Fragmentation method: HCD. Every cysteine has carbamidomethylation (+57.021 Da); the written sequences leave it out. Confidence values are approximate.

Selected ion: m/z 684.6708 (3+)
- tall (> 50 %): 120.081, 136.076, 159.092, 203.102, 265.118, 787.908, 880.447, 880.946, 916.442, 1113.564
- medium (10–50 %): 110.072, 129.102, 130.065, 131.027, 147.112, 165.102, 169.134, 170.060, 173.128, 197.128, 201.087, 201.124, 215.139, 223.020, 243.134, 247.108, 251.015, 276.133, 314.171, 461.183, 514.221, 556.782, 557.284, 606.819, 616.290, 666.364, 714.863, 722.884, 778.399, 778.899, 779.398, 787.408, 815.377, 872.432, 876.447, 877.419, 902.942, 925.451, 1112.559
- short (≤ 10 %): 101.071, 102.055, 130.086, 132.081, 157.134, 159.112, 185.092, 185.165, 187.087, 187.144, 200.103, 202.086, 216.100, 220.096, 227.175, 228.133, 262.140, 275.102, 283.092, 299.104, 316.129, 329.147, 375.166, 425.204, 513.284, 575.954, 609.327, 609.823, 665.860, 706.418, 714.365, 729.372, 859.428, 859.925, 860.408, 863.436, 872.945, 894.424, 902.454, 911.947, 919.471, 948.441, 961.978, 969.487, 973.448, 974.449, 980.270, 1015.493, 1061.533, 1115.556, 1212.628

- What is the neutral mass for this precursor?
  2050.991 Da, calculated as (m/z − 1.00728) × 3.

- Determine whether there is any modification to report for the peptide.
  The answer is no.

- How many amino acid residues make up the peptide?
  17 residues long.

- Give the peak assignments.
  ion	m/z
a1	102.055
Imm-Y	136.076
Imm-W	159.092
y2-H2O	185.092
y2	203.102
internal ASG	216.100
a2	265.118
b2-H2O	275.102
internal PYN	375.166
b3-H2O	461.183
y11++	609.327
y12++	665.860
y12++ iso1	666.364
y13-NH3++	714.365
y13-NH3++ iso1	714.863
y13++	722.884
b12-H2O++	729.372
y14-NH3++	778.899
y14-NH3++ iso1	779.398
y14++	787.408
y14++ iso1	787.908
b14-H2O++	859.428
b14-NH3++	859.925
y8	877.419
y15++	880.447
y15++ iso1	880.946
b15-H2O++	916.442
b15++	925.451
y16++	961.978
b7-H2O	973.448
b7-H2O iso1	974.449
y10	1061.533

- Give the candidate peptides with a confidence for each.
  EYWENLRIASGRPYNPS
Certainty: 0.99
Alternatives: none in contention

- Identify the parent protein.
  Betaine--homocysteine S-methyltransferase 1 (BHMT, Q93088), residues 350 to 366.

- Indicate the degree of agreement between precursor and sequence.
  The theoretical value, m/z 684.6693, yields a relative error of +2.2 ppm.

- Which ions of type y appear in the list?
  y2, y8, y10, y11, y12, y13, y14, y15 and y16.